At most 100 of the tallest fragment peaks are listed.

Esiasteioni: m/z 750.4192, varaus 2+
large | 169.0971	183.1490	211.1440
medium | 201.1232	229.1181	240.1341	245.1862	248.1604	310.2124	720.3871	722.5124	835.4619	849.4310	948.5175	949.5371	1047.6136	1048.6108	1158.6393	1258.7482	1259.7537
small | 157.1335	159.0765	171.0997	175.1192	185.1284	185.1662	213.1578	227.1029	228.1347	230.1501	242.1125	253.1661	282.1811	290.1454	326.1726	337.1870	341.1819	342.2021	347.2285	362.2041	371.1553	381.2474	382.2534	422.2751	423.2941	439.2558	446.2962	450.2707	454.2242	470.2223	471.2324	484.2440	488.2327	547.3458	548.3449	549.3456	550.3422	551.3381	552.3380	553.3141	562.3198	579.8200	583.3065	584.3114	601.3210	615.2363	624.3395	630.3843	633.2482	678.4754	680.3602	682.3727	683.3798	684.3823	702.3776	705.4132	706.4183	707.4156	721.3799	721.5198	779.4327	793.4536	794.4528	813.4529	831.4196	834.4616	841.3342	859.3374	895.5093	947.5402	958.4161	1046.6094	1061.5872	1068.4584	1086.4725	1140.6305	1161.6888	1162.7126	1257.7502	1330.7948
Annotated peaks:
- 201.12: a2
- 229.12: b2
- 230.15: y2-H2O
- 248.16: y2
- 310.21: internal-PLV
- 342.20: b3
- 362.20: y3
- 423.29: internal-LPLV
- 439.26: b4
- 552.34: b5
- 562.32: y5
- 579.82: y11²⁺
- 702.38: y7-H2O
- 720.39: y7
- 831.42: y8-H2O
- 849.43: y8
- 1061.59: y10
- 1140.63: y11-H2O
- 1158.64: y11
Top candidate: DLLPLVEGTTVNTK
Confidence in the match: very high
Close rivals: none
Mods: none
Chemical formula: C66H114N16O23
Monoisotopic mass: 1498.8243 Da
Precursor mass error: -0.3 ppm
Protein match: ATP-dependent protease ATPase subunit HslU (hslU, Q1LS58)
Order not fixed by the main ion series: D1-L2, G8-T9, T10-V11, T13-K14

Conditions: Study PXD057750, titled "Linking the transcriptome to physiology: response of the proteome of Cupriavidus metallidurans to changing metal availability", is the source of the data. The material is from Cupriavidus metallidurans CH34. Experimental condition: medium: Tris-buffered mineral salt medium with sodium gluconate. The proteins underwent trypsin digestion. The fragmentation method was HCD, and the measurements were made on Orbitrap Exploris 480.